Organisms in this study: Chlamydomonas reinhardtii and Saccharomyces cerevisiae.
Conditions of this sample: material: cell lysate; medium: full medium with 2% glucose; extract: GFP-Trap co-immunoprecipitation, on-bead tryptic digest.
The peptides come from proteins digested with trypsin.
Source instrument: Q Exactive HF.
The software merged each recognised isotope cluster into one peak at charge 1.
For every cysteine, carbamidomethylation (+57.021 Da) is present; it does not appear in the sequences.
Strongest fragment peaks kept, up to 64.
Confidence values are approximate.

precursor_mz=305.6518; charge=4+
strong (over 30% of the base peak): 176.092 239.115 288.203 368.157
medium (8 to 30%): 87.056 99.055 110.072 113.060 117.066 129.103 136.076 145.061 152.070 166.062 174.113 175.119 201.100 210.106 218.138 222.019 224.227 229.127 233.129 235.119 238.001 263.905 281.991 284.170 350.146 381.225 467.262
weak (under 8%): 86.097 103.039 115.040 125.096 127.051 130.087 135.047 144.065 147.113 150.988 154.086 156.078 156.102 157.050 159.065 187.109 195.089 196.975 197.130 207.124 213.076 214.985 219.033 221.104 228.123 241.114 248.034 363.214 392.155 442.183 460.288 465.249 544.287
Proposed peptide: THEPNPYPHK - 99%
Mods: none
Chemical formula: C55H78N16O16
Precursor mass error: -0.1 ppm
Explained intensity: 27%
Protein: Lysine--tRNA ligase, cytoplasmic (KRS1, P15180)
Residues: 87-96
Measured neutral mass: 1218.578 Da
Fragment matches: 87.06: imm. N, 110.07: imm. H, 129.10: y1-H2O, 130.09: y1-NH3, 136.08: imm. Y, 147.11: y1, 221.10: b2-H2O, 239.12: b2, 284.17: y2, 350.15: b3-H2O, 363.21: y3-H2O, 368.16: b3, 381.23: y3, 544.29: y4